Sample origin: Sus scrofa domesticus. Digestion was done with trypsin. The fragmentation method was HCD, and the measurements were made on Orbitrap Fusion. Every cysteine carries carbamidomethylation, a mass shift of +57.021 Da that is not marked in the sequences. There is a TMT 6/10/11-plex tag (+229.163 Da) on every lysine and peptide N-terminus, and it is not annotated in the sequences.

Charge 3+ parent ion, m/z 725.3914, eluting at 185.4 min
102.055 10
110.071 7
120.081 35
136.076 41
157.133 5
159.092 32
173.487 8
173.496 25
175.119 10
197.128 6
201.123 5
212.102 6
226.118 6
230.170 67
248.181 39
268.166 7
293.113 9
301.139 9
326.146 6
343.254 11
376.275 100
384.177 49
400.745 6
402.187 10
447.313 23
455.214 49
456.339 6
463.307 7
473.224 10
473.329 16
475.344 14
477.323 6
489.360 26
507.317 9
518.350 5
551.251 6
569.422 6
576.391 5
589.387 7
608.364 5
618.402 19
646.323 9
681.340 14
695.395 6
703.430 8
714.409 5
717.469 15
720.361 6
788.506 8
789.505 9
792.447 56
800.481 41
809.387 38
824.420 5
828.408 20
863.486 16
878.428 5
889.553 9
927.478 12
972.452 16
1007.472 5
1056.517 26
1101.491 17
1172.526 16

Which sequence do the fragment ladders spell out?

The precursor sits at m/z 725.3914 with charge 3+, so the neutral mass is 2173.152 Da.

y ions in order from the C-terminus, measured from water plus a proton (19.018):
y1 376.275: +357.257 = K(+229.16)
y2 489.360: +113.085 = L/I
y3 618.402: +129.042 = E
y4 717.469: +99.067 = V
y5 788.506: +71.037 = A
y6 889.553: +101.047 = T
Interval from the last y ion to the full peptide (MH+): 1284.61 = a gap, left open

b series, N-terminal residue first, counted from a proton (1.007):
b ion 646.323: +645.316 = a gap, left open
b ion 809.387: +163.064 = Y
b ion 972.452: +163.065 = Y
b ion 1101.491: +129.039 = E
b ion 1172.526: +71.035 = A

The complement of y 889.553 lies 113.09 from b 1172.526: L/I

So far the sequence reads [gap 645.316]YYEALTAVELK, with masses in place of the unread parts. Leu and Ile weigh the same, so both are written L.

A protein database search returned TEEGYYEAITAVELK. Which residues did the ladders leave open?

- [+229.1629]-TEEG: calculated 645.317, observed 645.316
Whole peptide: calculated 2173.156 Da, measured 2173.152.

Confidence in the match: confident
Assigned peaks: 102.055 -> Imm-E | 136.076 -> Imm-Y | 230.170 -> tag ion | 376.275 -> y1 | 489.360 -> y2 | 618.402 -> y3 | 646.323 -> b4 | 717.469 -> y4 | 788.506 -> y5 | 809.387 -> b5 | 889.553 -> y6 | 972.452 -> b6 | 1101.491 -> b7 | 1172.526 -> b8